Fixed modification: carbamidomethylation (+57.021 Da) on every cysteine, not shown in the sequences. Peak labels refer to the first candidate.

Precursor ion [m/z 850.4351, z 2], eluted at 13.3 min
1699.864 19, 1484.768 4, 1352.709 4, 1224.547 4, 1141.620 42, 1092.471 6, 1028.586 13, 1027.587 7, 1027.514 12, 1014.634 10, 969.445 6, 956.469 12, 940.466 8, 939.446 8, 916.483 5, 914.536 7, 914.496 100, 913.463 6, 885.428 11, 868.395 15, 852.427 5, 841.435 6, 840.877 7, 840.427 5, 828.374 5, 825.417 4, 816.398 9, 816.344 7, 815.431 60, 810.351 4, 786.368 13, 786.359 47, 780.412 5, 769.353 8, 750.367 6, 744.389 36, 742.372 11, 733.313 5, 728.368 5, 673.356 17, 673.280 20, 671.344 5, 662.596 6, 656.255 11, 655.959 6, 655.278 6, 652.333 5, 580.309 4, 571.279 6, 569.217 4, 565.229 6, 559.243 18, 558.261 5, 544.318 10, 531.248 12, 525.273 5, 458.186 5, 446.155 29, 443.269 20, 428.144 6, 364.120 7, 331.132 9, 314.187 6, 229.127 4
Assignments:
443.269  y5
544.318  y6 +T
673.356  y7 +E
744.389  y8 +A
815.431  y9 +A
914.496  y10 +V
1027.587  y11 +I
1141.620  y12 +N
1484.768  y15 +DDI
331.132  b3 +SQD
446.155  b4 +D
559.243  b5 +I
673.280  b6 +N
786.359  b7 +I
885.428  b8 +V
956.469  b9 +A
1027.514  b10 +A
1352.709  y14-NH3
428.144  b4-H2O
655.278  b6-H2O
656.255  b6-NH3
769.353  b7-NH3
868.395  b8-NH3
939.446  b9-NH3
531.248  a5
841.435  parent-H2O++
1699.864  parent
Assignment: SQDDINIVAAETPAAGK, 99%
Modified residues: none; Elemental formula: C71H118N20O28; Theoretical neutral mass: 1698.8424 Da; Precursor mass error: +7.8 ppm; Intensity explained: 70%; Cleavages seen: 11 of 16; Observed mass: 1698.856 Da

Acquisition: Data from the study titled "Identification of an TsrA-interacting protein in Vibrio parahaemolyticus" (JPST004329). Proteins were proteolysed with trypsin.